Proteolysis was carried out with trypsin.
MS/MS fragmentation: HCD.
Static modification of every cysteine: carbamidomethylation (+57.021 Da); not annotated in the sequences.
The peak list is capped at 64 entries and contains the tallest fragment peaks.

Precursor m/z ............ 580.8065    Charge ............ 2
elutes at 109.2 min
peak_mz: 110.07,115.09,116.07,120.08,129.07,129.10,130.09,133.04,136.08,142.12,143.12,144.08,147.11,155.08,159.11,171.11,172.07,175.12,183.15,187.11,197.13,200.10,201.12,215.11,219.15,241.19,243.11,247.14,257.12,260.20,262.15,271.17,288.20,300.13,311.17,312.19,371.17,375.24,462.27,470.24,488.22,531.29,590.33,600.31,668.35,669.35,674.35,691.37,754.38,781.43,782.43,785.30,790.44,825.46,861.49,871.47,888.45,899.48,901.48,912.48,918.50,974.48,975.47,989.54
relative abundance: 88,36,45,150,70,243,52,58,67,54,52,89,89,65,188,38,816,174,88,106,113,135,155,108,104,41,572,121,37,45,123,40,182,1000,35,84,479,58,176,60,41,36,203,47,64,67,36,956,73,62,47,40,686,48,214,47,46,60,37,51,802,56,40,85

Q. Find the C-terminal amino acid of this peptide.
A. Arginine (R)

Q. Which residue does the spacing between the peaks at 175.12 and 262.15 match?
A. The observed gap, 87.03, agrees with the residue mass of serine (S), 87.03.

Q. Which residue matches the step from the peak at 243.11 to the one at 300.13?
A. Observed difference: 57.02. Matching residue: glycine (G). Residue mass: 57.02.

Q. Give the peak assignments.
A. y1 = 175.12 | y2 = 262.15 | y3 = 375.24 | y4 = 462.27 | y5 = 590.33 | y6 = 691.37 | y7 = 790.44 | y9 = 918.50 | y10 = 989.54 | b2 = 172.07 | b3 = 243.11 | b4 = 300.13 | b5 = 371.17 | b6 = 470.24 | y6-NH3 = 674.35 | y9-NH3 = 901.48 | a2 = 144.08 | a3 = 215.11 | int AG = 129.07 | int AV-CO = 143.12 | int AV = 171.11 | int AAG = 200.10 | int VT = 201.12

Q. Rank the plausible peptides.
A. [Carbamyl]-GAAGAVTQSLSR, near certain

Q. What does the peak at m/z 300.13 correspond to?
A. That's b4 at m/z 300.13, in other words the first 4 residues (GAAG), charge 1+.

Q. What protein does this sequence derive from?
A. Transcription initiation factor TFIID subunit 4 (TAF4, O00268), residues 403 to 414.